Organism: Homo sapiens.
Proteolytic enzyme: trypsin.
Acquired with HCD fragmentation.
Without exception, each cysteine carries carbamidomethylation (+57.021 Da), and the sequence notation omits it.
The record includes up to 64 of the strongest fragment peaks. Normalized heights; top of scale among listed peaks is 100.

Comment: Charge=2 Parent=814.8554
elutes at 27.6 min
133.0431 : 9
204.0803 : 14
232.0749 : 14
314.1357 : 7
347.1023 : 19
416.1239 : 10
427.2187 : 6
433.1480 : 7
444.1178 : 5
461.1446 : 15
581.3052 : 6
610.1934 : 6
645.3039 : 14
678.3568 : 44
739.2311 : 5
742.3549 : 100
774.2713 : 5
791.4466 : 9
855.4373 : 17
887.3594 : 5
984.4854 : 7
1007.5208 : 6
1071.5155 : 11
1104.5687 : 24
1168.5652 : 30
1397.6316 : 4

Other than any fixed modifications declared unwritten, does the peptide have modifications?
Yes, it is modified: oxidation on M12.

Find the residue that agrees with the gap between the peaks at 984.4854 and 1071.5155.
Peak-to-peak difference 87.0301; matches serine (S), residue mass 87.0320.

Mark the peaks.
a1 133.0431; a2 204.0803; b2 232.0749; int. PSE 314.1357; b3 347.1023; int. PSEL 427.2187; a4 433.1480; b4-NH3 444.1178; b4 461.1446; y5-CH4SO 581.3052; y5 645.3039; y6-CH4SO 678.3568; y6 742.3549; b7 774.2713; y7 855.4373; b8 887.3594; y8 984.4854; y9-CH4SO 1007.5208; y9 1071.5155; y10-CH4SO 1104.5687; y10 1168.5652; y12 1397.6316

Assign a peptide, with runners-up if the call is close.
CADNPSELPPPM[Oxidation]ER
Probability: 0.98
Alternative assignments: none in contention

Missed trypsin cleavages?
There are none.

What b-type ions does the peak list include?
b2, b3, b4, b7 and b8.